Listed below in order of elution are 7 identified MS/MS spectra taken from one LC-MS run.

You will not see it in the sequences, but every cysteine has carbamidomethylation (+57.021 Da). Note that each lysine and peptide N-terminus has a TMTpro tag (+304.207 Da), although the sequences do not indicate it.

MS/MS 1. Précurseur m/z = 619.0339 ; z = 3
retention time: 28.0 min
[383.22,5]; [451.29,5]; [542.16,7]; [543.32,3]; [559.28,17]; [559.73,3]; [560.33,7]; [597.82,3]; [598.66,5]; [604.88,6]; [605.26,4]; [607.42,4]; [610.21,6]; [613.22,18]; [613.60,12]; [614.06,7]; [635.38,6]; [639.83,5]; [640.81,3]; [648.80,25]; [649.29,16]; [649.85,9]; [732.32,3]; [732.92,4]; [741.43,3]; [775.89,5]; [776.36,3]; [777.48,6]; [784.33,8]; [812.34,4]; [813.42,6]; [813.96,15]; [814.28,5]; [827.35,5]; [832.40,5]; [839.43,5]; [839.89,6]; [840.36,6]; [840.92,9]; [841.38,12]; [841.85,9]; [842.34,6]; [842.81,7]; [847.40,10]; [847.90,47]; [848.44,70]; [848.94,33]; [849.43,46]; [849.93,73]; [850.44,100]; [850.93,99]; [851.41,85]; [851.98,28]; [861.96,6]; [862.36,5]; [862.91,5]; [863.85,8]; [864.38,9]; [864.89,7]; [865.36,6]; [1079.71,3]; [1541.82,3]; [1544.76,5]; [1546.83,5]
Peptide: SASLNSKPSSLR [0.90]
Calculated mass: 1854.0820 Da; Source protein: Inositol 1,4,5-triphosphate receptor associated 2 (IRAG2, Q12912); Precursor neutral mass: 1854.080 Da; Residues whose order the peaks leave open: S1-N5, P8-L11
Annotated peaks:
y5 559.28
b5 777.48
b6 864.38
b7 2+ 648.80
b11 2+ 841.38
b6-NH3 847.40
precursor-H2O 3+ 613.22

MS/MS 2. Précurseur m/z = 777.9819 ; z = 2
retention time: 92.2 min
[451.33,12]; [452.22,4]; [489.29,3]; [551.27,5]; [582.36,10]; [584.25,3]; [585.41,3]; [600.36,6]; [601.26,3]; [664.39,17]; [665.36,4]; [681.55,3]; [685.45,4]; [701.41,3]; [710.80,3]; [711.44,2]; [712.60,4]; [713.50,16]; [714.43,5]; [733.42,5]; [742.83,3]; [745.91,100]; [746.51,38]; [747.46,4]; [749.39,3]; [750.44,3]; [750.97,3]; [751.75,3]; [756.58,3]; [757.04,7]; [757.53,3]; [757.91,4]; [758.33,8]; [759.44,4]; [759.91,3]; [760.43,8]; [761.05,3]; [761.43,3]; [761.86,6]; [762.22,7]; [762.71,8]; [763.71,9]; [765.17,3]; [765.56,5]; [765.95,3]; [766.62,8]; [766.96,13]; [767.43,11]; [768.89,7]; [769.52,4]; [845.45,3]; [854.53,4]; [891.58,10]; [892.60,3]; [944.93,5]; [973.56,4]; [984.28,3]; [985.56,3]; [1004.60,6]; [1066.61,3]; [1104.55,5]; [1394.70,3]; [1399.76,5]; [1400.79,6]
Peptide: M[+15.9949]VLLPVMK [0.99]
Calculated mass: 1553.9534 Da; Source protein: Spermatid perinuclear RNA-binding protein (STRBP, Q96SI9); Precursor neutral mass: 1553.949 Da; Residues whose order the peaks leave open: M1-V2, L4-P5
Annotated peaks:
y1 451.33
y2 582.36
y3 681.55
y5 891.58
y6 1004.60
b2 551.27
b3 664.39
b6 973.56
b7 1104.55
b3 M+1 665.36
y5 M+1 892.60

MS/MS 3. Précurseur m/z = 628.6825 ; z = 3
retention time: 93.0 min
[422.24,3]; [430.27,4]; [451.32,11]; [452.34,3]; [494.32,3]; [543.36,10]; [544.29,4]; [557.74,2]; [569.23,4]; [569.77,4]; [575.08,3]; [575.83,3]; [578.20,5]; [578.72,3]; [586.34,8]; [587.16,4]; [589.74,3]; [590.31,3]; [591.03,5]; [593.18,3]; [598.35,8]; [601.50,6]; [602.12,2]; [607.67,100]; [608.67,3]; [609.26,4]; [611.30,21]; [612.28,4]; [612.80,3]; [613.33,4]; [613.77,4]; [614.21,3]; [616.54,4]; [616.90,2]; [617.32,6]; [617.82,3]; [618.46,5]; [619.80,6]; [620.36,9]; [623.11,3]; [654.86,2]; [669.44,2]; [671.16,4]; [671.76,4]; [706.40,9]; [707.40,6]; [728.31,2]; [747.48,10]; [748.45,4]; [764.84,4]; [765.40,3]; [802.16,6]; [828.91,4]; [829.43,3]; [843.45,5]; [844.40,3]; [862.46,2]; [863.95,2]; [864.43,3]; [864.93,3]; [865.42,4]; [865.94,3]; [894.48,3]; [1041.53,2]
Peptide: LTVEFM[+15.9949]HYIIAAR [0.90]
Calculated mass: 1883.0300 Da; Source protein: Pescadillo homolog (PES1, O00541); Precursor neutral mass: 1883.026 Da; Residues whose order the peaks leave open: L1-E4, I10-R13
Annotated peaks:
y4 430.27
y5 543.36
y6 706.40
y7 843.45
b4 747.48
b5 894.48
b6 1041.53
y5 M+1 544.29
b4 M+1 748.45
y7 M+1 844.40

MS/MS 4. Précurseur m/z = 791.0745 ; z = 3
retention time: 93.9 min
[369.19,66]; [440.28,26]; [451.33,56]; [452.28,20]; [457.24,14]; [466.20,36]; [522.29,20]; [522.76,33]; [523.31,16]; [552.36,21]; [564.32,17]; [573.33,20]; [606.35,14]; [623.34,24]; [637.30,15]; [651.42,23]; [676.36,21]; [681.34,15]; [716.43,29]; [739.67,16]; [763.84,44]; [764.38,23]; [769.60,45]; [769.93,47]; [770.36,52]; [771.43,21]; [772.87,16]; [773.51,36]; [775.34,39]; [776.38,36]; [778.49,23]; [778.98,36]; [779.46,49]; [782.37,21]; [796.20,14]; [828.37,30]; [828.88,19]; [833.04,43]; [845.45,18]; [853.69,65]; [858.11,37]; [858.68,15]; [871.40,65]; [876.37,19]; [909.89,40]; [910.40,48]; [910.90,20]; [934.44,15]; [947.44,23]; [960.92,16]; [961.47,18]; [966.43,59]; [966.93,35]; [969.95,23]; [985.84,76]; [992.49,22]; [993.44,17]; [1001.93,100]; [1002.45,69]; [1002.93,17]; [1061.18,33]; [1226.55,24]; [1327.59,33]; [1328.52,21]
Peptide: GMLSTHLTSM[+15.9949]FEYLAPPR [0.99]
Calculated mass: 2370.2037 Da; Source protein: Cyclin-dependent kinase 9 (CDK9, P50750); Precursor neutral mass: 2370.202 Da; Residues whose order the peaks leave open: G1-L3, S4-H6, S9-M10, P16-R18
Annotated peaks:
y3 369.19
y4 440.28
y6 716.43
y7 845.45
y8 992.49
y10 1226.55
y11 1327.59
b3 606.35
b6 2+ 466.20
b7 2+ 522.76
b8 2+ 573.33
b11 2+ 763.84
b12 2+ 828.37
b13 2+ 910.40
b14 2+ 966.43
b15 2+ 1001.93
b10-H2O 2+ 681.34
y8 M+1 993.44
y11 M+1 1328.52

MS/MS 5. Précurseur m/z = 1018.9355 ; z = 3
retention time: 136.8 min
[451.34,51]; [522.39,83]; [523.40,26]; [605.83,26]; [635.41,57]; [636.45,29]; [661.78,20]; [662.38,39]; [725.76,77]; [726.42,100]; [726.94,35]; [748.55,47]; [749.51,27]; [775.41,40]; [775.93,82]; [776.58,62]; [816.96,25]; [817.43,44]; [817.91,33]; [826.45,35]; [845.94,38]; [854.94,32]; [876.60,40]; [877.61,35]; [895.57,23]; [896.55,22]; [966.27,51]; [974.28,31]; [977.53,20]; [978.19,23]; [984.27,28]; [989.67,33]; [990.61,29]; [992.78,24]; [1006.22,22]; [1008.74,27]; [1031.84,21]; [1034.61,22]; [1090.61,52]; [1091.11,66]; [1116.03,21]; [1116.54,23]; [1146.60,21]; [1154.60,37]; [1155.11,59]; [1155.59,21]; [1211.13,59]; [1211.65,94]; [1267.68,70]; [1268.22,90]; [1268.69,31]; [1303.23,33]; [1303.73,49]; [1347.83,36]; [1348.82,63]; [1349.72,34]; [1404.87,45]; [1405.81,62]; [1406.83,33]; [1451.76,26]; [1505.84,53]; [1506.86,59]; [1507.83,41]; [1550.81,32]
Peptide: AIVHAVGQELQVTGPFNLQLIAK [0.99]
Calculated mass: 3053.7887 Da; Source protein: Multifunctional protein CAD (CAD, P27708); Precursor neutral mass: 3053.785 Da; Residues whose order the peaks leave open: A1-V6, G7-E9, P15-N17
Annotated peaks:
y1 451.34
y2 522.39
y3 635.41
y4 748.55
y5 876.60
y6 989.67
y9 1347.83
y10 1404.87
y11 1505.84
b6 895.57
b9 2+ 605.83
b10 2+ 661.78
b11 2+ 726.42
b12 2+ 775.93
b13 2+ 826.45
b14 2+ 854.94
b19 2+ 1154.60
b20 2+ 1211.13
b21 2+ 1267.68
b22 2+ 1303.23
b13-H2O 2+ 816.96
y2 M+1 523.40
y3 M+1 636.45
y4 M+1 749.51
y11 M+1 1506.86

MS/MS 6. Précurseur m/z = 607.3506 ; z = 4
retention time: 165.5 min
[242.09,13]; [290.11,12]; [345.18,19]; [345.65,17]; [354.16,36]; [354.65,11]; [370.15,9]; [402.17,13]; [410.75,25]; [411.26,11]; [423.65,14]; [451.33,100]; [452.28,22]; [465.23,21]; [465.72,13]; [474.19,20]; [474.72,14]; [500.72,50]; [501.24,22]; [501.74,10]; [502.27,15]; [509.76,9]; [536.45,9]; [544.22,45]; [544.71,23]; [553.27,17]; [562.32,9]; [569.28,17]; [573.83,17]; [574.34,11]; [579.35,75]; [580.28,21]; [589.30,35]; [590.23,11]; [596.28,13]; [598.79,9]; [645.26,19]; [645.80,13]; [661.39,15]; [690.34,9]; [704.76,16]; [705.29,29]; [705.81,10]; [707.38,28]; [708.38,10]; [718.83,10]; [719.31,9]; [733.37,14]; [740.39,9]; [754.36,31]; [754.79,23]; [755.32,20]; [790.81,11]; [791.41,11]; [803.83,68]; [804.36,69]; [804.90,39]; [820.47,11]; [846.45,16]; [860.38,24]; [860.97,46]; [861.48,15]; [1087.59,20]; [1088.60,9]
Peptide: ALEDITASIAM[+15.9949]AVIQQK [0.99]
Calculated mass: 2425.3747 Da; Source protein: Gem-associated protein 4 (GEMIN4, P57678); Precursor neutral mass: 2425.373 Da; Residues whose order the peaks leave open: A1-D4, I9-A10
Annotated peaks:
y1 451.33
y2 579.35
y3 707.38
y3 2+ 354.16
y4 820.47
y9 2+ 661.39
y10 2+ 704.76
y11 2+ 740.39
y12 2+ 790.81
b4 733.37
b5 846.45
b8 2+ 553.27
b10 2+ 645.26
b11 2+ 718.83
b12 2+ 754.36
b13 2+ 804.36
b14 2+ 860.97
y2-NH3 562.32
y3-NH3 690.34
b8-H2O 2+ 544.22
y1 M+1 452.28
y2 M+1 580.28
y3 M+1 708.38

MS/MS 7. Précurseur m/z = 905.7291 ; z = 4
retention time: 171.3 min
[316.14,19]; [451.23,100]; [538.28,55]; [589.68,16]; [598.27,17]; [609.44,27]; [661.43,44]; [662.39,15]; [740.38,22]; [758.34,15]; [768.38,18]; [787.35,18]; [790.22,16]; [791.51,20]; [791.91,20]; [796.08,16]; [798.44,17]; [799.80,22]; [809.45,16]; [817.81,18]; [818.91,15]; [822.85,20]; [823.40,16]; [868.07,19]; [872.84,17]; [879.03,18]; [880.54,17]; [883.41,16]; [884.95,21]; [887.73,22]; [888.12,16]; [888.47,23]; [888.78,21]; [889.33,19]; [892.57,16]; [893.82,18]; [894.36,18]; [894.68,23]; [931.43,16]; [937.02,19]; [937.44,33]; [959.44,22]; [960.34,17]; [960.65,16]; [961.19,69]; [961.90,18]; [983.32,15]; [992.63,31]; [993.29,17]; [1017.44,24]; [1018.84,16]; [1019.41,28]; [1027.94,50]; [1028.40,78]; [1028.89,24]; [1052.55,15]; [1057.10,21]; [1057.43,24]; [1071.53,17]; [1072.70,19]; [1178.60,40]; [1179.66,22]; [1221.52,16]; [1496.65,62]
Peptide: VSM[+15.9949]ELGGLAPFIVFDSANVDQAVAGAMASK [0.90]
Calculated mass: 3618.8923 Da; Source protein: Succinate-semialdehyde dehydrogenase, mitochondrial (ALDH5A1, P51649); Precursor neutral mass: 3618.887 Da; Residues whose order the peaks leave open: V1-L5, G7-A9, P10-S16, N18-A26
Annotated peaks:
y1 451.23
y2 538.28
y3 609.44
y4 740.38
y21 2+ 1221.52
b5 880.54
b6 937.44
b9 1178.60
b16 2+ 992.63
b17 2+ 1028.40
b9 M+1 1179.66

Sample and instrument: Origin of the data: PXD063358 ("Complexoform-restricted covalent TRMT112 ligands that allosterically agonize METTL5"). Taxon: Homo sapiens. Chemical proteomic (activity-based protein profiling) study of bicyclopyrrolidine acrylamide stereoprobes to find proteins they engage stereoselectively in human cancer cells, leading to a TRMT112 ligand that acts only in the METTL5 complex. These runs are fractions of one TMT multiplex from protein-directed ABPP in Ramos cells pretreated with non-alkyne competitors or DMSO and then with stereomatched alkyne probes. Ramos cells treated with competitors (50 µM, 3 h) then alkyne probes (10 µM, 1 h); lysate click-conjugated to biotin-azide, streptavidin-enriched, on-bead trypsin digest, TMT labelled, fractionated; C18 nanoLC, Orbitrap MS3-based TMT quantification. The sample: strain: Ramos; material: cells; extract: streptavidin enrichment of probe-labelled proteins (protein-directed ABPP); method: TMT multiplex, MS3, Orbitrap; multiplexed conditions: DMSO or competitors FWG-1A, FWG-1B, FWG-2A, FWG-2B (50 µM, 3 h) followed by alkyne probes FWG-3A, FWG-3B, FWG-4A, FWG-4B (10 µM, 1 h); fraction: 10. Cleavage enzyme: trypsin. Tandem mass spectra were obtained by CID. Low-resolution MS/MS; allow 0.5 m/z on fragment masses.